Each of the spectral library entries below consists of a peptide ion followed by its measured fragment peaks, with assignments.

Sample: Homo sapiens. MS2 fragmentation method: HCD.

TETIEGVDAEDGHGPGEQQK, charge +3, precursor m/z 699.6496
    101.0714;158 <immonium Q>
    102.0554;155 <immonium E>
    110.0717;246 <immonium H>
    129.1025;418 <y1-H2O>
    130.0865;111 <y1-NH3>
    136.0757;82
    140.0707;310
    141.0659;57
    143.1180;55
    147.1129;104 <y1>
    157.0972;83 <internal GV>
    159.0766;133 <internal EG-CO>
    167.0554;68
    167.0927;61
    168.0656;182
    169.1337;89
    170.0449;65
    185.0922;185
    186.0762;67
    187.0715;239 <internal EG>
    187.1443;637 <internal TI-CO>
    197.1284;72 <internal TI-H2O>
    203.1028;924 <a2>
    213.0872;161 <b2-H2O>
    215.1391;262 <internal TI>
    225.0431;100
    231.0977;999 <b2>
    239.0951;129
    240.1343;113
    243.1339;122 <internal IE>
    258.1448;115 <y2-NH3>
    268.1288;78 <internal EGV-H2O>
    272.1238;96 <internal GVD>
    284.1241;56 <internal PGE>
    286.1398;65 <internal EGV>
    288.1193;66
    299.0616;66
    314.1348;424 <b3-H2O>
    316.1136;59 <internal DAE>
    326.1711;61
    332.1453;359 <b3>
    383.1567;92
    386.2039;89 <y3-NH3>
    399.2247;70 <internal IEGV>
    427.2184;133 <b4-H2O>
    626.7795;107 <y12(2+)>
    684.2941;179 <y13(2+)>
    686.3464;224 <y6>
    693.6456;132 <precursor-H2O(3+)>
    733.8295;97 <y14(2+)>
    743.3685;466 <y7>
    753.3224;73
    762.3401;437 <y15(2+)>
    817.8568;216 <y16-H2O(2+)>
    826.8620;548 <y16(2+)>
    880.4296;69 <y8>
    883.4073;191 <y17(2+)>
    925.4200;55 <y18-NH3(2+)>
    933.9288;467 <y18(2+)>
    937.4510;181 <y9>
    1052.4823;114 <y10>
    1181.5204;70 <y11>
    1252.5527;77 <y12>
    1367.5815;75 <y13>
Probability: 99%

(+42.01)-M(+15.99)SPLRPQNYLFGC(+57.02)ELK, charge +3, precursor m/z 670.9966
    102.0550;68 <immonium E>
    104.0531;72 <immonium M>
    120.0806;264 <immonium F>
    129.1021;240 <y1-H2O>
    130.0860;88 <y1-NH3>
    136.0754;463 <immonium Y>
    147.1124;176 <y1>
    157.0968;100
    162.0580;111 <a1>
    173.1280;124
    175.1186;71
    190.0527;999 <b1>
    199.1801;96
    201.1228;181
    214.1178;137
    219.1122;118
    227.1746;135
    229.1547;70
    246.0904;154
    253.1173;159
    260.1959;122 <y2>
    277.0848;128 <b2>
    285.1926;76
    288.1310;263
    306.1439;279
    313.1867;135
    340.2586;84
    345.1590;77
    373.2178;163
    391.2341;65
    401.2171;254
    403.1660;64 <internal C(+57.02)EL>
    427.2532;88
    435.2274;100
    470.2372;62
    478.7507;60
    482.7348;75 <b8-H2O(2+)>
    488.2459;129
    506.2613;116
    540.3275;92
    573.2720;69 <b9(2+)>
    606.2899;244 <y5>
    607.3015;66
    643.3207;74 <b5>
    643.6598;136
    685.4426;59
    702.3633;78
    753.3576;560 <y6>
    798.5201;81
    801.4310;155
    809.3615;66
    819.4297;61 <y13(2+)>
    866.4420;216 <y7>
    867.9512;423 <y14(2+)>
    900.5040;132
    902.9592;65 <y15-NH3(2+)>
    911.4676;781 <y15(2+)>
    926.5762;90
    982.4726;128 <b8>
    997.6132;108
    1028.5549;118
    1029.5342;74
    1145.5494;79
    1184.6464;60
Probability: 99%

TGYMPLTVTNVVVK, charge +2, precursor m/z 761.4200
    119.0494;16
    135.8309;15
    136.0668;34
    136.0762;546 <immonium Y>
    145.4138;13
    147.1129;26 <y1>
    159.0776;22 <b2>
    176.8219;15
    183.1499;34 <internal PL-CO>
    211.1456;27 <internal PL>
    235.8936;20
    241.3766;21
    246.1825;28 <y2>
    277.1187;117
    294.9537;23
    322.1408;999 <b3>
    333.8036;21
    345.2455;24 <y3>
    377.1844;86
    416.5988;23
    425.1885;108 <a4>
    453.1762;71 <b4>
    659.4127;120 <y6>
    741.8058;25
    758.4838;112 <y7>
    783.4114;27
    845.4411;32
    859.5334;119 <y8>
    860.5251;76
    972.6053;35 <y9>
    1069.6663;754 <y10>
    1201.7109;42
Probability: 99%

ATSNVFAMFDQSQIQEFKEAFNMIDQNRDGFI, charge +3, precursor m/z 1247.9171
    301.1508;173 <internal SNV>
    356.1567;187 <b4-H2O>
    374.1674;259 <b4>
    402.1987;65 <internal TSNV>
    428.2144;235
    438.1982;131
    445.2415;226 <a5>
    455.2268;166 <b5-H2O>
    456.2088;257 <b5-NH3>
    473.2366;587 <b5>
    575.2827;105
    585.2659;129
    602.2941;126 <b6-H2O>
    603.2770;121 <b6-NH3>
    607.3198;88 <y5>
    620.3046;165 <b6>
    656.3020;82
    673.3304;105 <b7-H2O>
    674.3159;107 <b7-NH3>
    691.3423;177 <b7>
    721.3662;99 <y6>
    805.3594;94 <b8-NH3>
    822.3825;114 <b8>
    849.4234;478 <y7>
    899.4340;95 <y15(2+)>
    964.4498;382 <y8>
    973.4742;84
    1037.4910;70 <y17(2+)>
    1077.5343;189 <y9>
    1101.5162;79 <b19(2+)>
    1102.0206;137 <b19(2+) isotope>
    1158.0643;75 <y19(2+)>
    1208.5751;162 <y10>
    1213.5833;69 <y20-NH3(2+)>
    1222.5966;73
    1265.6075;150 <y21(2+)>
    1321.1240;141 <y22-NH3(2+)>
    1322.6200;331 <y11>
    1329.6362;246 <y22(2+)>
    1387.1532;340 <y23(2+)>
    1413.1923;73
    1452.1791;76 <y24-NH3(2+)>
    1460.6852;528 <y24(2+)>
    1467.6674;76
    1469.6859;263 <y12>
    1517.6998;104 <y25-NH3(2+)>
    1526.2051;565 <y25(2+)>
    1540.7223;238 <b14>
    1553.2161;94 <y26-NH3(2+)>
    1561.7244;708 <y26(2+)>
    1626.2545;68 <y27-H2O(2+)>
    1626.7518;196 <y27-NH3(2+)>
    1635.2622;999 <y27(2+)>
    1640.7627;76
    1669.7709;174 <y14>
    1684.7925;126 <y28(2+)>
    1709.9283;109
    1710.9353;124
    1797.8596;95 <y15>
    1925.0005;71
    1925.9924;128
    1944.9376;95 <y16>
    2073.9751;76 <y17>
    2202.0415;66
Probability: 99%

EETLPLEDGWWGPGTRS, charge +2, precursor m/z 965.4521
    102.0553;34 <a1>
    120.0809;14
    136.0756;13
    147.1131;11
    159.0919;11 <immonium W>
    183.1490;85 <internal LP-CO>
    187.1069;11
    187.1432;59 <internal TL-CO>
    195.0762;11
    211.1439;68 <internal LP>
    213.0866;34
    215.1389;17 <internal TL>
    223.0709;31
    231.0963;58 <a2>
    241.0815;95 <b2-H2O>
    243.1335;11 <internal LE>
    259.0917;164 <b2>
    262.1504;28 <y2>
    296.1227;30
    298.1032;14
    306.1077;11
    314.1347;39
    316.1148;11
    324.1185;180
    326.1694;27
    340.1860;97 <internal PLE>
    342.1291;442 <b3-H2O>
    354.1645;14
    360.1398;328 <b3>
    372.1732;13
    409.2080;47
    427.2188;54
    437.2024;35
    445.2336;22
    455.2127;189 <b4-H2O>
    473.2234;17 <b4>
    512.2386;15
    517.2726;140 <y5>
    552.2556;13
    574.2935;387 <y6>
    670.3170;30
    698.3150;43 <internal PLEDGW>
    720.3393;12 <y13-H2O(2+)>
    720.8332;30 <y13-NH3(2+)>
    729.3423;359 <y13(2+)>
    760.3728;186 <y7>
    785.8839;57 <y14(2+)>
    856.4035;12
    884.3968;31
    946.4495;49 <y8>
    955.1246;12
    1003.4705;244 <y9>
    1118.4965;187 <y10>
    1229.5128;11
    1247.5400;170 <y11>
    1353.6063;11
    1360.6240;75 <y12>
    1439.6625;33 <y13-H2O>
    1457.6791;999 <y13>
    1671.8085;13 <y15>
    1672.8022;16 <y15 isotope>
    1984.6747;11
Probability: 99%